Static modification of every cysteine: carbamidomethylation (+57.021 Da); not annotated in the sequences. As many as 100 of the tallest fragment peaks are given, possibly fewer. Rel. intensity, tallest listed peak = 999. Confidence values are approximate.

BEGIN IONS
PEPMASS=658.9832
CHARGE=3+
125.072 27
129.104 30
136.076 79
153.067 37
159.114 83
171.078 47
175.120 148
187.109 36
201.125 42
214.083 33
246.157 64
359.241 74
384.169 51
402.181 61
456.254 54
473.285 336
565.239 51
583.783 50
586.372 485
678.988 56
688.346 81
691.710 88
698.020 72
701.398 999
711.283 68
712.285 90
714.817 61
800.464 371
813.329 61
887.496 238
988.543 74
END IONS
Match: YTHYM[+15.9949]TSSTSVDLNLAR (prob. 99%)
PTMs: oxidation on M5; Formula: C84H131N23O30S; Explained intensity: 83%; Neutral mass: 1973.928 Da
Ions assigned:
175.120,y1
246.157,y2
359.241,y3
473.285,y4
586.372,y5
701.398,y6
800.464,y7
887.496,y8
988.543,y9
402.181,b3
565.239,b4
712.285,b5
813.329,b6
456.254,y4-NH3
384.169,b3-H2O
159.114,SV-CO internal
187.109,SV internal
136.076,imm(Y)

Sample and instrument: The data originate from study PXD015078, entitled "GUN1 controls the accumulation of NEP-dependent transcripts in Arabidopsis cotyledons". The sample is from Arabidopsis thaliana. Sample conditions: strain: Col-0; genotype: wild type; material: seedlings (cotyledons); treatment: lincomycin; time: 6 days after sowing; extract: soluble protein fraction. The digest was prepared with trypsin. Spectra were acquired on Q Exactive.